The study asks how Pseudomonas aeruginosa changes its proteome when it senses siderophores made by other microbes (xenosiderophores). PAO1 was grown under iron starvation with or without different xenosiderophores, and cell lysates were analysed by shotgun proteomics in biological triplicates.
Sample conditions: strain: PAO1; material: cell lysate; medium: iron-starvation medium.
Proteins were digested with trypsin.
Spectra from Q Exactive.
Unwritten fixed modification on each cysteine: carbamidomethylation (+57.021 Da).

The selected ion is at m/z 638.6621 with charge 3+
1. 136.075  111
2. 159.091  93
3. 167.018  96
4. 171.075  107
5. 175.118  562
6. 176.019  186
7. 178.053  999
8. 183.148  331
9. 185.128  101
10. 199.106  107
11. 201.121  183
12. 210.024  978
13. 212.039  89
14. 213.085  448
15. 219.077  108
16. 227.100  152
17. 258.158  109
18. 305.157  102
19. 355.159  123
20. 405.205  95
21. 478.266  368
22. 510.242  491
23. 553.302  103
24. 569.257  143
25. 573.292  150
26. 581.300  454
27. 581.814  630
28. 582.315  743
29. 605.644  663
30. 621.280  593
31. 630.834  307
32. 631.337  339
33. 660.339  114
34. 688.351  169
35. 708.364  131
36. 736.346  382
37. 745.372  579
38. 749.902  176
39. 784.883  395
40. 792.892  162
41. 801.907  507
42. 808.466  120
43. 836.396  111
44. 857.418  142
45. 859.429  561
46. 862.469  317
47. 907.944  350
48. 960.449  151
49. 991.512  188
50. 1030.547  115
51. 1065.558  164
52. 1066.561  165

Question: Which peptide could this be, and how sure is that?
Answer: VPDINDVGLMEDRATLR
Match confidence: almost certain
Also possible: none found

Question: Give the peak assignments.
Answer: 745.372 is y13²⁺, 175.118 is y1, 859.429 is y15²⁺, 801.907 is y14²⁺, 581.300 is y10²⁺, 736.346 is b7-NH3, 907.944 is y16²⁺, 631.337 is y11²⁺ iso1, 630.834 is y11²⁺, 991.512 is y8, 688.351 is y12²⁺